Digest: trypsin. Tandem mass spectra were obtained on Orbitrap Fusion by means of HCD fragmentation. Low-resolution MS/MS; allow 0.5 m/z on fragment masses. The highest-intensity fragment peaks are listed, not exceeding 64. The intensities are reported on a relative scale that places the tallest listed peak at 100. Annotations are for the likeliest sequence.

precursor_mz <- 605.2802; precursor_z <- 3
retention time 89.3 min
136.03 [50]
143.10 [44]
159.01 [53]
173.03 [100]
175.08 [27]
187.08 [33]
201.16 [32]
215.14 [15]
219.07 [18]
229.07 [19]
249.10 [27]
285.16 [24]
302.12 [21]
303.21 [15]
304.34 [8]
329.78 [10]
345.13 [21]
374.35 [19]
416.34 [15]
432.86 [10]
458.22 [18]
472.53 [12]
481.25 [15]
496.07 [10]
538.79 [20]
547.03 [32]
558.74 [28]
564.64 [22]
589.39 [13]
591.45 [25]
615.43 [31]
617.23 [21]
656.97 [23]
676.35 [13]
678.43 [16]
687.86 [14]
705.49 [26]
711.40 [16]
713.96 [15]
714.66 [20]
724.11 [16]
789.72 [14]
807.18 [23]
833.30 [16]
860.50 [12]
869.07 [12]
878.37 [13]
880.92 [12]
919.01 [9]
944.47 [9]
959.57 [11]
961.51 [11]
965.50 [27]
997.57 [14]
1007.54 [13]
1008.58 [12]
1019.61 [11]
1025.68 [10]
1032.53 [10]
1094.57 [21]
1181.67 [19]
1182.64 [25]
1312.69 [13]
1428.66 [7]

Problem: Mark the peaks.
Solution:
175.08 → y1
303.21 → y2
416.34 → y3
676.35 → y5
878.37 → y7
965.50 → y8
1094.57 → y9
1181.67 → y10
591.45 → y10 2+
1312.69 → y11
656.97 → y11 2+
714.66 → y12 2+
201.16 → b2
860.50 → y7-H2O
705.49 → y12-H2O 2+
173.03 → a2
538.79 → y9-H2O 2+ or y13 3+
159.01 → W immonium

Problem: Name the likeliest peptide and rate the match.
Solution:
1) SLWDMSESCVEMLKR [firm]

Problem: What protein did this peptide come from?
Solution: Centrosomal protein of 97 kDa (Cep97, Q9CZ62), residues 452 to 466; number of other genes with the same peptide: 1.

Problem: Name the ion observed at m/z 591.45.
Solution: The m/z 591.45 peak is y10 2+, meaning the last 10 residues (SESCVEMLKR), charge 2+.

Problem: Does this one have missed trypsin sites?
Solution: After K14; 1 in total.

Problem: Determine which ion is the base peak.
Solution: The ion at m/z 173.03 is a2, corresponding to the first 2 residues (SL), charge 1+, minus CO.